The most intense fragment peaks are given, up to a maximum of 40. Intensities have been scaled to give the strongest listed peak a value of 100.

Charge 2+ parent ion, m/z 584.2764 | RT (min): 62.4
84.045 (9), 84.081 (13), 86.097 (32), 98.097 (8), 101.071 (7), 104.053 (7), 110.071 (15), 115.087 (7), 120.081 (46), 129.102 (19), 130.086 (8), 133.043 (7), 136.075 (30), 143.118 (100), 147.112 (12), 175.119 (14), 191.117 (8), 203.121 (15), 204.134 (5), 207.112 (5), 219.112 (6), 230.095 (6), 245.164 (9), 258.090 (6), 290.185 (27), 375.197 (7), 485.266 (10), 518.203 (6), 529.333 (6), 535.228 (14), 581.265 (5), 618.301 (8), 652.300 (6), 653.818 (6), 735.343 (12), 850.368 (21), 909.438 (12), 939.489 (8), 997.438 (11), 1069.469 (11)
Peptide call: [Carbamidomethyl]-LFDSIC[Carbamidomethyl]NNK, fairly confident, 90%
Mods: carbamidomethylation on the N-terminus and carbamidomethylation on C6 | Molecular formula: C49H78N14O17S | Calculated monoisotopic mass: 1166.5390 Da | Mass error: -0.7 ppm | Matched intensity: 60% | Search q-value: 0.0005 | Residues the ladder does not order: S4-I5
Annotation: y1 = 147.112 | y3 = 375.197 | y4 = 535.228 | y6 = 735.343 | y7 = 850.368 | y8 = 997.438 | y1-H2O = 129.102 | y1-NH3 = 130.086 | y4-NH3 = 518.203 | a1 = 143.118 | a2 = 290.185 | Imm-K-NH3 = 84.081 | Imm-L/I = 86.097 | Imm-F = 120.081 | Imm-C(cam) = 133.043

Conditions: This sample is of Mus musculus origin. Digestion protease: trypsin. Instrument: Q Exactive Plus, HCD.